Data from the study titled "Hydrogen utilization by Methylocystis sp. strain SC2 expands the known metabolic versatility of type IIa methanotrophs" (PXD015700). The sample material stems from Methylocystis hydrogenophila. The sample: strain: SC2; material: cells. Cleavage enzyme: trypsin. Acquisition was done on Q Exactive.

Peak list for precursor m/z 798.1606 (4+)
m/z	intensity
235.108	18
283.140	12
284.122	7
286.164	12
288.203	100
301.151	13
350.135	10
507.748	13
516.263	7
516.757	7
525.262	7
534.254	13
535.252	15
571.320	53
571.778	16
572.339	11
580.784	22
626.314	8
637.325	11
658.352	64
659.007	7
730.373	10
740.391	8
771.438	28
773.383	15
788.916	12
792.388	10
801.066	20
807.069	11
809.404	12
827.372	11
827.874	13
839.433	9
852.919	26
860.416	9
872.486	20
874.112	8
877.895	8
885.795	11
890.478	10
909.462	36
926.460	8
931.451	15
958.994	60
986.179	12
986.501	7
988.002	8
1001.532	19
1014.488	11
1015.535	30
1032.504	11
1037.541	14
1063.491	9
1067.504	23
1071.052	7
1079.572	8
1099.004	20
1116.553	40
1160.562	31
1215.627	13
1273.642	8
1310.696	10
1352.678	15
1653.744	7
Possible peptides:
* YADGKPVEATQIVLSHQHVDETLSPADIR 0.99
PTMs: none; Formula: C139H221N39O47; Error: +1.0 ppm; Explained intensity: 77%; Cleavages seen: 20 of 28; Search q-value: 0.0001; Residues the ladder does not order: Y1-A2, G4-K5, P6-E8, H16-Q17, P25-D27, I28-R29
Fragment matches: 235.108 b2, 284.122 PAD internal, 286.164 y5++, 288.203 y2, 301.151 DGK internal, 350.135 b3, 507.748 b10-H2O++, 516.757 b10++, 535.252 b5, 571.320 y5, 571.778 b11-H2O++, 580.784 b11++, 626.314 PVEATQ internal, 637.325 b12++, 658.352 y6, 659.007 b18+++, 730.373 b20+++, 771.438 y7, 773.383 b21+++, 807.069 b22+++, 809.404 y14++, 852.919 y15++, 860.416 b8, 872.486 y8, 885.795 y24+++, 909.462 y16++, 931.451 b9, 958.994 y17++, 988.002 b18++, 1001.532 y9, 1014.488 b10-H2O, 1015.535 y18++, 1032.504 b10, 1037.541 b19++, 1071.052 y19-NH3++, 1079.572 y19++, 1116.553 y10, 1160.562 b11, 1215.627 y11, 1273.642 b12, 1352.678 y12